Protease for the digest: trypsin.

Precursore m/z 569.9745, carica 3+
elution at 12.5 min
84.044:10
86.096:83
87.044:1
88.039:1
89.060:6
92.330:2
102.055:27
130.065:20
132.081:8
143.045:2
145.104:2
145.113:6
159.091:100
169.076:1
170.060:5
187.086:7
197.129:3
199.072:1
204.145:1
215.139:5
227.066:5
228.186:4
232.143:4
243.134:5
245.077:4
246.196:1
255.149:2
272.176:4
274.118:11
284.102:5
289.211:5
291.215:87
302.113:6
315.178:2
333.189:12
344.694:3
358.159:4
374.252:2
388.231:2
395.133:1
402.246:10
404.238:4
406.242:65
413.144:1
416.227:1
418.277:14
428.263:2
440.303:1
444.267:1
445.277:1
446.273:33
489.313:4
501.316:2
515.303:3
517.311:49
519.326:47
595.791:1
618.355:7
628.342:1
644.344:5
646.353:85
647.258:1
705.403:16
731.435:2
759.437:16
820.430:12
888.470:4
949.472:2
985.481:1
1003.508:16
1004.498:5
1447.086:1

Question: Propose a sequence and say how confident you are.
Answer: [+144.1021]-STLAEIEDWLDK[+144.1021]
How sure: 0.99
Competing matches: none

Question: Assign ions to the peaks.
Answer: 291.215 y1+, 406.242 y2+, 519.326 y3+, 705.403 y4+, 820.430 y5+, 949.472 y6+, 232.143 b1+, 333.189 b2+, 446.273 b3+, 517.311 b4+, 646.353 b5+, 759.437 b6+, 888.470 b7+, 1003.508 b8+, 388.231 y2-H2O+, 501.316 y3-H2O+, 344.694 y4-NH3++, 315.178 b2-H2O+, 428.263 b3-H2O+, 628.342 b5-H2O+, 204.145 a1+, 418.277 a3+, 489.313 a4+, 618.355 a5+, 197.129 int(TL-H2O), 215.139 int(TL), 227.066 int(ED-H2O), 243.134 int(EI), 245.077 int(ED), 274.118 int(DW-CO), 302.113 int(DW), 358.159 int(IED), 84.044 immonium E-H2O, 86.096 immonium L/I, 88.039 immonium D, 102.055 immonium E, 159.091 immonium W

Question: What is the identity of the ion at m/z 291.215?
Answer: m/z 291.215 is due to y1+, that is, the last residue (K), charge 1+.